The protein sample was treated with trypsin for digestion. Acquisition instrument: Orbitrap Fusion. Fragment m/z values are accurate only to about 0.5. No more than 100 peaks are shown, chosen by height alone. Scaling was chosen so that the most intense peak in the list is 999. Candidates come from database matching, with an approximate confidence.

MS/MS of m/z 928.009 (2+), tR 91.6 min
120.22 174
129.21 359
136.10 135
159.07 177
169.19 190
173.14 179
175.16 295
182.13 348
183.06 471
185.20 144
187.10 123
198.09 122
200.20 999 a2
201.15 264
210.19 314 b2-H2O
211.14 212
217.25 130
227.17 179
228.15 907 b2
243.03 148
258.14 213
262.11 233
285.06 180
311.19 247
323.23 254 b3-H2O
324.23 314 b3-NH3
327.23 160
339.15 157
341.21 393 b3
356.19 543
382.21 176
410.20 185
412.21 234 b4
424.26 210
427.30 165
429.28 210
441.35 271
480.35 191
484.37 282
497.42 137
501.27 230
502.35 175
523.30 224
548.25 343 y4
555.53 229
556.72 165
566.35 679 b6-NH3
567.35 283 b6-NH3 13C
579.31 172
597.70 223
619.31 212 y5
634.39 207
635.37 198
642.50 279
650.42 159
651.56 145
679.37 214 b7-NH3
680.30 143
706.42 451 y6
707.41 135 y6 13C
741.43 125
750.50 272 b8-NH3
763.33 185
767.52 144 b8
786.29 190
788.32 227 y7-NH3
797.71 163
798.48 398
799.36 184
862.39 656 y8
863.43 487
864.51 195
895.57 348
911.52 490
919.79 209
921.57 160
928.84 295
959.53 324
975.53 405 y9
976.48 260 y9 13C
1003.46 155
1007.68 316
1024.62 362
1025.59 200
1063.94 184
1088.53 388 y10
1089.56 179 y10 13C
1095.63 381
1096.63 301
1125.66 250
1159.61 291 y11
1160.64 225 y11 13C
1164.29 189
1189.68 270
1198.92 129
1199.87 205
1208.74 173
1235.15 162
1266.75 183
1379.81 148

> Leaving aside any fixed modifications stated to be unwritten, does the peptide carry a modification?
Modified: yes (oxidation on M18).

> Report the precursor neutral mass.
1854.003 Da; that is (m/z − 1.00728) times 2.

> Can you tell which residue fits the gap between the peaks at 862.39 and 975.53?
Observed 113.14, residue mass 113.08, matched to leucine or isoleucine (L/I).

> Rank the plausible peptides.
  QVIANGLAILGVSAPERM(+15.99) [99%]

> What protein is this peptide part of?
Arginine--tRNA ligase (argS, Q9X5M0), residues 533 to 550.

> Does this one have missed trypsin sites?
The missed-cleavage count is 1, with no cut after R17.

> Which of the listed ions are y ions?
y4, y5, y6, y8, y9, y10 and y11.